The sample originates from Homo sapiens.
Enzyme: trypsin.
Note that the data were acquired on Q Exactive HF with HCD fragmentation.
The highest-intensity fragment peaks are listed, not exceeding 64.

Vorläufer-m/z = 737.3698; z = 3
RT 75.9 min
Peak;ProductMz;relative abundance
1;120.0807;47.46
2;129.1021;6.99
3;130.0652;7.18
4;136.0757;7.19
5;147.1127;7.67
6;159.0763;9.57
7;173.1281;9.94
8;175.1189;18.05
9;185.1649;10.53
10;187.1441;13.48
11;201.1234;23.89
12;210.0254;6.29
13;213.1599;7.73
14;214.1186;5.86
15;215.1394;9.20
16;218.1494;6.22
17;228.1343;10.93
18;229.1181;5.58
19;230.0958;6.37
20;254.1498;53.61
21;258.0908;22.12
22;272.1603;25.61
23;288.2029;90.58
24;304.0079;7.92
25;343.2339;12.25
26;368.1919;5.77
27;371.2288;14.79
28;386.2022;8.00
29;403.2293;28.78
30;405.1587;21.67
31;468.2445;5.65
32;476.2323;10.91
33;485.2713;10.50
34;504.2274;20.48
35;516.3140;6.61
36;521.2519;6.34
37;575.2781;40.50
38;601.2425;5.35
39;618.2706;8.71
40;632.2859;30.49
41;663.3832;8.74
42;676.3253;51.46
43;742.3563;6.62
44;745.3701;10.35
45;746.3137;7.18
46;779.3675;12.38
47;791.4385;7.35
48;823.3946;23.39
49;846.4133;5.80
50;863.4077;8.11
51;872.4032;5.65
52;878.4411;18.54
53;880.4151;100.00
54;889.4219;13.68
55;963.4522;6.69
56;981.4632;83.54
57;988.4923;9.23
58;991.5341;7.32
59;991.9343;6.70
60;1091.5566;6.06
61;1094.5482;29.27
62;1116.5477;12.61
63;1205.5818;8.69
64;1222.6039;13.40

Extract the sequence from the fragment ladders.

The precursor appears at m/z 737.3698 with charge 3+; its neutral mass is 2209.088 Da.

y ions: C-terminus first, starting mass water plus a proton (19.018):
y1 175.1189: +156.1011 = R
y2 288.2029: +113.0840 = L/I
y3 403.2293: +115.0264 = D
y5 575.2781: +172.0488 = possibly D + G (order not shown)
y6 676.3253: +101.0472 = T
y7 823.3946: +147.0693 = F
y8 880.4151: +57.0205 = G
y9 981.4632: +101.0481 = T
y10 1094.5482: +113.0850 = L/I
y11 1222.6039: +128.0557 = Q
Intact peptide (MH+) less the final y ion: 987.49 = a gap, not read here

b-ion ladder, read starting at the N-terminus, from a single proton (1.007):
b2 159.0763: +158.0690 = possibly A + S, or G + T (order not shown)
b3 272.1603: +113.0840 = L/I
b4 371.2288: +99.0685 = V
b5 485.2713: +114.0425 = N
b7 742.3563: +257.0850 = possibly C(+57.02) + P, or E + Q (order not shown)
b8 889.4219: +147.0656 = F
b9 988.4923: +99.0704 = V
b10 1116.5477: +128.0554 = Q

Result: [gap 158.0690]LVN[gap 257.0850]FVQLTGFT[gap 172.0488]DLR, incomplete where a mass is shown. Mass does not tell L from I, so L stands for either.

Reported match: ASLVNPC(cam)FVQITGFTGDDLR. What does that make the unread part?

158.0690 = AS (calculated 158.069)
257.0850 = PC(cam) (calculated 257.083)
172.0488 = GD (calculated 172.048)
Whole peptide: calculated 2209.084 Da, measured 2209.088.

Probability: 0.99
Annotated peaks: 120.0807 imm(F); 159.0763 b2; 173.1281 internal-SL-CO; 175.1189 y1; 185.1649 internal-LV-CO; 187.1441 internal-IT-CO; 201.1234 internal-SL; 213.1599 internal-LV; 214.1186 internal-VN; 215.1394 internal-IT; 228.1343 internal-VQ; 229.1181 internal-DL; 230.0958 internal-PC(cam)-CO; 254.1498 b3-H2O; 258.0908 internal-PC(cam); 272.1603 b3; 288.2029 y2; 343.2339 a4; 371.2288 b4; 386.2022 y3-NH3; 403.2293 y3; 405.1587 internal-PC(cam)F; 468.2445 b5-NH3; 485.2713 b5; 504.2274 internal-PC(cam)FV; 575.2781 y5; 632.2859 internal-PC(cam)FVQ; 676.3253 y6; 742.3563 b7; 745.3701 internal-PC(cam)FVQI; 823.3946 y7; 872.4032 b8-NH3; 880.4151 y8; 889.4219 b8; 963.4522 y9-H2O; 981.4632 y9; 988.4923 b9; 1094.5482 y10; 1116.5477 b10; 1205.5818 y11-NH3; 1222.6039 y11